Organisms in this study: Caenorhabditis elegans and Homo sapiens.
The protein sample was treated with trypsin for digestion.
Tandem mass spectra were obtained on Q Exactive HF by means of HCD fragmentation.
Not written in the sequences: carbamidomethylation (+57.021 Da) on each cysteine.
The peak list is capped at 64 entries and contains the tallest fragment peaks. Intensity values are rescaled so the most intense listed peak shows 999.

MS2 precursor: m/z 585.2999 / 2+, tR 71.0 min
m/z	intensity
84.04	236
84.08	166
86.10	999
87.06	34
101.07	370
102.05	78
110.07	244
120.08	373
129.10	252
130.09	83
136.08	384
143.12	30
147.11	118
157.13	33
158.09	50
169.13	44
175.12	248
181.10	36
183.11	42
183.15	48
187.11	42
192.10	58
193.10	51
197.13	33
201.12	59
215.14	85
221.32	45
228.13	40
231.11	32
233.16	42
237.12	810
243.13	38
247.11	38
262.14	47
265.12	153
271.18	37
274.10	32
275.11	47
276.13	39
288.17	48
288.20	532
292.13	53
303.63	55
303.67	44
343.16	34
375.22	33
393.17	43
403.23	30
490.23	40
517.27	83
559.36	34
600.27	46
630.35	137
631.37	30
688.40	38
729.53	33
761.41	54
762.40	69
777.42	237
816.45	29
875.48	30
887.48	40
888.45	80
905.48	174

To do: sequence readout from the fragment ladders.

Neutral mass 1168.585 Da (precursor m/z 585.2999, 2+).

The y series is read from the C-terminus and starts from water plus a proton (19.018):
y1 175.12: +156.10 = R
y2 288.20: +113.08 = L/I
y3 403.23: +115.03 = D
y4 517.27: +114.04 = N
y5 630.35: +113.08 = L/I
y6 777.42: +147.07 = F
y7 905.48: +128.06 = Q
MH+ - last y ion: 264.11 = a mass that would fit T + Y

Start at 1.007 (a proton) and follow the b series from the N-terminus:
b2 265.12: +264.11 = a mass that would fit T + Y
b3 393.17: +128.05 = Q

That gives (264.11 Da)QFLNDLR; these steps do not settle the rest. Read L as L or I.

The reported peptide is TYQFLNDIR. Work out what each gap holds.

TY weighs 264.111, for the gap of 264.11.
The peptide's calculated mass is 1168.588 Da.

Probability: 99%
Fragment assignments:
175.12: y1
288.20: y2
403.23: y3
517.27: y4
630.35: y5
777.42: y6
905.48: y7
265.12: b2
393.17: b3
158.09: y1-NH3
271.18: y2-NH3
887.48: y7-H2O
888.45: y7-NH3
247.11: b2-H2O
237.12: a2
228.13: int LN
276.13: int QF
292.13: int YQ
343.16: int LND
84.04: Imm-Q-NH3
86.10: Imm-L/I
87.06: Imm-N
101.07: Imm-Q
120.08: Imm-F
136.08: Imm-Y